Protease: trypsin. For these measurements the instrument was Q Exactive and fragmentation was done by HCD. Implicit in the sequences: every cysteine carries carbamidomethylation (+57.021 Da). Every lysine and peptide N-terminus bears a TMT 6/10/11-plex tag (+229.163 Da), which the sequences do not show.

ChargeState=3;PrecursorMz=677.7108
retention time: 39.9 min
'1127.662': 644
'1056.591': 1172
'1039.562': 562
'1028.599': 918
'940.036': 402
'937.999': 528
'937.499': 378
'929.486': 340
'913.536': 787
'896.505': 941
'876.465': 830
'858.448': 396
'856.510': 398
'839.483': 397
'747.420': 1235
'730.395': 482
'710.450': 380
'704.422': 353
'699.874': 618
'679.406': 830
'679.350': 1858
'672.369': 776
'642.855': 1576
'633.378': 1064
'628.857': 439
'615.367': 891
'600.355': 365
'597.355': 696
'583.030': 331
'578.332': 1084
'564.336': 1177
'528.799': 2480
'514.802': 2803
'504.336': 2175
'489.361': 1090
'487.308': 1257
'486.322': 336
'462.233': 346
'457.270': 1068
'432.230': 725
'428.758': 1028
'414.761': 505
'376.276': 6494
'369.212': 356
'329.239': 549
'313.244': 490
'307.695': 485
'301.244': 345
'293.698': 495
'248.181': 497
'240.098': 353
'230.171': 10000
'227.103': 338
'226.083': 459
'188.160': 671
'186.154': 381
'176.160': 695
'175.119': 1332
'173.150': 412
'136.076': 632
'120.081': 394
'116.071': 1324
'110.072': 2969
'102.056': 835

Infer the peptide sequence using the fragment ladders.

Taking the precursor at m/z 677.7108 with its charge of 3+, we get a neutral mass of 2030.111 Da.

y ladder (C-terminus first), start = water + proton (19.018):
y1 376.276: +357.258 = K(+229.16)
y2 504.336: +128.060 = Q
y3 633.378: +129.042 = E
y4 747.420: +114.042 = N
y5 876.465: +129.045 = E
Gap from the last y ion to MH+: 1154.65 = an open gap

The b-ion series, read from the N-terminus, with a start of 1.007 (one proton):
b1 329.239: +328.232 = V with the terminal +229.16
b? 856.510: +527.271 = an open gap
b? 913.536: +57.026 = G
b? 1056.591: +143.055 = E(+14.02)

Between the cleavages of b 1056.591 and y 876.465, by the precursor mass: 99.07 = V

From these steps alone: V<527.271>GE[Methyl]VENEQK.

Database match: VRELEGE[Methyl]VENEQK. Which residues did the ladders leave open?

RELE weighs 527.270, for the gap of 527.271.
The whole peptide comes to 2030.105 Da, against 2030.111 measured.

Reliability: 90%
Assigned peaks:
230.171  intact tag
376.276  y1
528.799  b7++
504.336  y2
642.855  b9++
487.308  y2-NH3
747.420  y4
1056.591  b7
578.332  b8++
457.270  b6++
633.378  y3
428.758  b5++
896.505  b6-NH3
1028.599  a7
615.367  y3-H2O
102.056  Imm-E
876.465  y5
913.536  b6
597.355  b3-NH3
699.874  b10++
1039.562  b7-NH3
329.239  b1
307.695  b3++
730.395  y4-NH3
856.510  b5
839.483  b5-NH3
858.448  y5-H2O
301.244  a1
486.322  y2-H2O